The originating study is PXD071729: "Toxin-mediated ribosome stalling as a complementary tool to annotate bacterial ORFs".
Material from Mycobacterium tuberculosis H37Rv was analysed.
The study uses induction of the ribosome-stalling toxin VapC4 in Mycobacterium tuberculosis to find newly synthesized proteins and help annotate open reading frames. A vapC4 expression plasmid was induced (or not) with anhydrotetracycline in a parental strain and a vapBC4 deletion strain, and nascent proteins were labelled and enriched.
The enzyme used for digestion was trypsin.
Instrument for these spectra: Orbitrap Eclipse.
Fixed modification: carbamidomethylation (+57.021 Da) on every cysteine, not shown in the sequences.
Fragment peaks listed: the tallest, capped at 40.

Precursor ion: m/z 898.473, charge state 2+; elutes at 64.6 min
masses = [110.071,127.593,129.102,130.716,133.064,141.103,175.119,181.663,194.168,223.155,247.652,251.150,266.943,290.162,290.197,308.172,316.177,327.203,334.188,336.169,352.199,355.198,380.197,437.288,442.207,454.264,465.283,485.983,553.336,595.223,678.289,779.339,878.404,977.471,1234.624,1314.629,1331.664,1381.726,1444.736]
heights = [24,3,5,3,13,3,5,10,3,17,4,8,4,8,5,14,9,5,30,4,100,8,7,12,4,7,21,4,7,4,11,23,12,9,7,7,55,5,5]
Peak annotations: 678.289 (y5) | 779.339 (y6 +T) | 878.404 (y7 +V) | 977.471 (y8 +V) | 1331.664 (y12) | 352.199 (b3 +LTH) | 465.283 (b4 +I) | 129.102 (y1-H2O) | 1314.629 (y12-NH3) | 334.188 (b3-H2O) | 437.288 (a4) | 223.155 (internal HI-CO) | 251.150 (internal HI) | 355.198 (internal IPSG) | 454.264 (internal PSGIV) | 553.336 (internal PSGIVV) | 110.071 (imm H)
Sequence: LTHIPSGIVVTCQNEK - very likely
Chemical formula: C77H130N22O25S
Theoretical neutral mass: 1794.9298 Da
Bond coverage: 6 of 15
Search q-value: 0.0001
Residues whose order the peaks leave open: L1-H3, P5-I8, C12-K16